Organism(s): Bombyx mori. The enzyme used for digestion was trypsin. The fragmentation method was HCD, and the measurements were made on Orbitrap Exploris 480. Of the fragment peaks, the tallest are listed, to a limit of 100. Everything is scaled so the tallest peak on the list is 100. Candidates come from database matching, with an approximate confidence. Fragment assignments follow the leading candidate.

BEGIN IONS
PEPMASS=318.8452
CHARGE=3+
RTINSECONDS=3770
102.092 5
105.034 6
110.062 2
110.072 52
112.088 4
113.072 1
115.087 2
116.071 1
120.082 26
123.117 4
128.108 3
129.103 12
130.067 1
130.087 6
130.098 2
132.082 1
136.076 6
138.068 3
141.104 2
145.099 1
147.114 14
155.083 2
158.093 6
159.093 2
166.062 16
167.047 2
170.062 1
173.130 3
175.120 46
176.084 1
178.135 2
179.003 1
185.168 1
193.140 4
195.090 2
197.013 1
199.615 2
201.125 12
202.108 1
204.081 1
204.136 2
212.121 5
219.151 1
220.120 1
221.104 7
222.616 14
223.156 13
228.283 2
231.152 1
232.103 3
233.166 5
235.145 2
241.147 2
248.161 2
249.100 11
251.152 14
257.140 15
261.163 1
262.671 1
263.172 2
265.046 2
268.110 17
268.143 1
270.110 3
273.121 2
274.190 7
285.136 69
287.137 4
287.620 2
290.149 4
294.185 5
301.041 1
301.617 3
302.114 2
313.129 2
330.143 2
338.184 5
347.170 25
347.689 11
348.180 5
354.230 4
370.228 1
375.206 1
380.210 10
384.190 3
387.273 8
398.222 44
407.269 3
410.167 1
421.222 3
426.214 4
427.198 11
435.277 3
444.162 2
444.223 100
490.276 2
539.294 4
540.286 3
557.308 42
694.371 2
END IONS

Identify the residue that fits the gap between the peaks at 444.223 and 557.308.
The observed gap, 113.085, agrees with the residue mass of leucine or isoleucine (L/I), 113.084.

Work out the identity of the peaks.
m/z 175.120: y1
m/z 290.149: y2
m/z 347.170: y3
m/z 444.223: y4
m/z 222.616: y4++
m/z 557.308: y5
m/z 694.371: y6
m/z 347.689: y6++
m/z 421.222: y7++
m/z 261.163: b2
m/z 398.222: b3
m/z 199.615: b3++
m/z 158.093: y1-NH3
m/z 273.121: y2-NH3
m/z 330.143: y3-NH3
m/z 426.214: y4-H2O
m/z 427.198: y4-NH3
m/z 539.294: y5-H2O
m/z 540.286: y5-NH3
m/z 380.210: b3-H2O
m/z 233.166: a2
m/z 370.228: a3
m/z 155.083: internal PG
m/z 223.156: internal HL-CO
m/z 251.152: internal HL
m/z 257.140: internal FH-CO
m/z 270.110: internal PGD
m/z 285.136: internal FH
m/z 110.072: Imm-H
m/z 112.088: Imm-R-NH3
m/z 120.082: Imm-F

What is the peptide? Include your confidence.
LFHLPGDR
Estimated confidence: almost certain, 99%
Next best: -